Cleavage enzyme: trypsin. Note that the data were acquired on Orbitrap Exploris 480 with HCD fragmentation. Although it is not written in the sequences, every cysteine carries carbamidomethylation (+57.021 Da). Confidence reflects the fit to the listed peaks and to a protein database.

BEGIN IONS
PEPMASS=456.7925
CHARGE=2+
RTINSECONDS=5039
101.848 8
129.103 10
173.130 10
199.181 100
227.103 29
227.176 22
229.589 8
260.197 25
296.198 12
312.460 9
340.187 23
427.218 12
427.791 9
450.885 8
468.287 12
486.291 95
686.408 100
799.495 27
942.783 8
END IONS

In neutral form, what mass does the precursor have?
A neutral mass of 911.570 Da follows from (m/z − 1.00728) × 2.

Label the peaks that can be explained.
260.197: y2 +LK
486.291: y4 +PE
686.408: y6 +SL
799.495: y7 +L
227.176: b2 +LL
129.103: y1-H2O
468.287: y4-H2O
296.198: b3-H2O
199.181: a2
227.103: internal PE
340.187: internal LPE
427.218: internal SLPE

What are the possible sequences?
LLSLPELK [probable]

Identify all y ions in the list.
y2, y4, y6 and y7.

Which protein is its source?
Proteasome subunit alpha type (RvY_00787-1, A0A1D1UE01, Ramazzottius varieornatus), residues 222 to 229.